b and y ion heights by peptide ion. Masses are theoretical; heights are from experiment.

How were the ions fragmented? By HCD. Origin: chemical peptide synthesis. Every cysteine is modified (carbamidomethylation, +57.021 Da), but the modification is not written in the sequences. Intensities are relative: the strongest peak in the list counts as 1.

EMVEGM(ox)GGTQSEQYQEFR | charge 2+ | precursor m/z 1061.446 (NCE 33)
m/z 175.119 intensidad 0.923 y1
m/z 261.090 intensidad 0.597 b2
m/z 322.187 intensidad 0.613 y2
m/z 451.230 intensidad 0.248 y3
m/z 579.289 intensidad 0.553 y4
m/z 742.352 intensidad 0.699 y5
m/z 870.410 intensidad 0.600 y6
m/z 999.453 intensidad 0.440 y7
m/z 1086.485 intensidad 1.000 y8
m/z 1214.544 intensidad 0.479 y9
m/z 1315.591 intensidad 0.575 y10
m/z 1372.613 intensidad 0.415 y11
m/z 1429.634 intensidad 0.802 y12
m/z 1633.691 intensidad 0.381 y14

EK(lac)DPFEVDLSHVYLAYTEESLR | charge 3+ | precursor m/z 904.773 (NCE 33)
m/z 175.119 intensidad 1.000 y1
m/z 288.203 intensidad 0.207 y2
m/z 330.166 intensidad 0.180 b2
m/z 375.235 intensidad 0.103 y3
m/z 633.320 intensidad 0.125 y5
m/z 897.431 intensidad 0.255 y7
m/z 908.444 intensidad 0.167 b15++
m/z 947.981 intensidad 0.139 y16++
m/z 968.468 intensidad 0.287 y8
m/z 1081.552 intensidad 0.186 y9
m/z 1134.563 intensidad 0.325 y19++
m/z 1192.076 intensidad 0.225 y20++
m/z 1244.616 intensidad 0.536 y10
m/z 1343.684 intensidad 0.322 y11
m/z 1480.743 intensidad 0.165 y12
m/z 1567.775 intensidad 0.134 y13

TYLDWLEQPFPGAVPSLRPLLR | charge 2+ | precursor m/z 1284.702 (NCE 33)
m/z 175.119 intensidad 1.000 y1
m/z 265.118 intensidad 0.545 b2
m/z 378.202 intensidad 0.174 b3
m/z 493.229 intensidad 0.669 b4
m/z 498.340 intensidad 0.654 y4
m/z 638.398 intensidad 0.173 y12++
m/z 679.309 intensidad 0.149 b5
m/z 760.459 intensidad 0.248 y14++
m/z 792.393 intensidad 0.117 b6
m/z 824.488 intensidad 0.255 y15++
m/z 889.010 intensidad 0.117 y16++
m/z 951.610 intensidad 0.214 y8
m/z 1038.591 intensidad 0.740 y18++
m/z 1275.790 intensidad 0.192 y12
m/z 1519.911 intensidad 0.271 y14

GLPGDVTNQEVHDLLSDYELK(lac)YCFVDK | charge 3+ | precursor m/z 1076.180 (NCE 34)
m/z 147.113 intensidad 0.477 y1
m/z 171.113 intensidad 0.245 b2
m/z 262.140 intensidad 0.974 y2
m/z 268.166 intensidad 0.166 b3
m/z 325.187 intensidad 0.242 b4
m/z 361.208 intensidad 0.539 y3
m/z 508.277 intensidad 0.546 y4
m/z 819.871 intensidad 0.235 y12++
m/z 895.931 intensidad 0.185 b17++
m/z 1173.054 intensidad 1.000 y18++
m/z 1237.083 intensidad 0.240 y19++
m/z 1480.187 intensidad 0.177 y24++

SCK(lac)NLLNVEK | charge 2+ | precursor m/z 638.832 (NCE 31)
m/z 147.113 intensidad 0.622 y1
m/z 276.155 intensidad 0.388 y2
m/z 375.224 intensidad 0.347 y3
m/z 415.243 intensidad 0.006 y7++
m/z 489.267 intensidad 0.634 y4
m/z 515.301 intensidad 0.051 y8++
m/z 565.779 intensidad 0.029 b9++
m/z 602.351 intensidad 0.772 y5
m/z 715.435 intensidad 0.329 y6
m/z 829.478 intensidad 1.000 y7
m/z 1029.594 intensidad 0.809 y8
m/z 1130.551 intensidad 0.005 b9

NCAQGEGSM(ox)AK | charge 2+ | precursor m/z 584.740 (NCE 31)
m/z 147.113 intensidad 0.027 y1
m/z 218.150 intensidad 0.109 y2
m/z 365.185 intensidad 0.254 y3
m/z 509.239 intensidad 0.319 y5
m/z 531.198 intensidad 0.068 b5
m/z 638.281 intensidad 0.050 y6
m/z 695.303 intensidad 1.000 y7
m/z 823.361 intensidad 0.503 y8
m/z 894.399 intensidad 0.463 y9

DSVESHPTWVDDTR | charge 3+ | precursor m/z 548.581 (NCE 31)
m/z 175.119 intensidad 1.000 y1
m/z 203.066 intensidad 0.506 b2
m/z 276.167 intensidad 0.773 y2
m/z 302.135 intensidad 0.094 b3
m/z 303.148 intensidad 0.033 y5++
m/z 391.194 intensidad 0.219 y3
m/z 427.188 intensidad 0.064 b8++
m/z 495.238 intensidad 0.071 y8++
m/z 506.221 intensidad 0.274 y4
m/z 563.767 intensidad 0.029 y9++
m/z 605.289 intensidad 0.152 y5
m/z 627.275 intensidad 0.037 b11++
m/z 655.268 intensidad 0.023 b6
m/z 671.805 intensidad 0.110 y11++
m/z 721.339 intensidad 0.221 y12++
m/z 764.855 intensidad 0.042 y13++
m/z 791.368 intensidad 0.126 y6
m/z 853.369 intensidad 0.031 b8
m/z 892.416 intensidad 0.136 y7
m/z 989.469 intensidad 0.455 y8
m/z 1039.448 intensidad 0.020 b9